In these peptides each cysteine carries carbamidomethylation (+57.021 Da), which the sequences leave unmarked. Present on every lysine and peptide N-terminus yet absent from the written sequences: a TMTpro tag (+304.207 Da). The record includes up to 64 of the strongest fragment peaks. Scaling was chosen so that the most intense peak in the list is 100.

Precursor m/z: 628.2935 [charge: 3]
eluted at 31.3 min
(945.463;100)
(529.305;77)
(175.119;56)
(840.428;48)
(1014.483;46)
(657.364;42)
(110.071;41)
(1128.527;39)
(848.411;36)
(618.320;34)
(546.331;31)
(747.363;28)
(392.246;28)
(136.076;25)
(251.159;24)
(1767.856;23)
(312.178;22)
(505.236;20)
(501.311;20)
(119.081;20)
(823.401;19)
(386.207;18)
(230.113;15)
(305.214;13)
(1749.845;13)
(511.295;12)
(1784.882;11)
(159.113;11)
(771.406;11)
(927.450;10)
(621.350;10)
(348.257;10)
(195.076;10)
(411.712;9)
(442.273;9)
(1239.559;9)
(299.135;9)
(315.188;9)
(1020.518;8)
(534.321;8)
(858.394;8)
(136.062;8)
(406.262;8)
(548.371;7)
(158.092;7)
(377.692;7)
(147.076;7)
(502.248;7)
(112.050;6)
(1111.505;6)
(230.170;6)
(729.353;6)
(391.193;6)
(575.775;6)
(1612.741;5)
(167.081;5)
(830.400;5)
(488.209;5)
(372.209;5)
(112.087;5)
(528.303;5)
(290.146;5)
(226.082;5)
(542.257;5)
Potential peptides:
#1 SHQNS(ph)PTELNTDR	99%
Modified residues: phosphorylation on S5; Cleavages seen: 12 of 12; Protein match: Retinoblastoma-like protein 2 (Rbl2, O55081); Protein positions: 942-954; Organism: Rattus norvegicus; Precursor neutral mass: 1881.859 Da; Order not fixed by the main ion series: none
Assigned peaks:
imm H 110.071
imm R-NH3 112.087
y1-NH3 158.092
y1 175.119
y2 290.146
intact tag 305.214
b4-NH3(2+) 377.692
b4(2+) 386.207
y3 391.193
b1 392.246
y4-NH3 488.209
a2 501.311
y4 505.236
b2-H2O 511.295
b2 529.305
y5 618.320
b3 657.364
y6-H2O 729.353
y6 747.363
b4 771.406
y7-H2O 830.400
b5-H3PO4 840.428
y7 848.411
y8-H2O 927.450
y8 945.463
y9-H3PO4 1014.483
y10-H3PO4 1128.527

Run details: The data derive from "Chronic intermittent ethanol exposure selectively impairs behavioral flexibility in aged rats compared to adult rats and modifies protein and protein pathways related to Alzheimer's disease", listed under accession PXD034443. Derived from Rattus norvegicus. The sample: material: hippocampus; time: aged (70 weeks old at start); extract: phosphopeptide enrichment; tmt mix: ethanol gavage and water gavage rats; fraction: 11. Digestion was done with trypsin. Recorded on Q Exactive HF.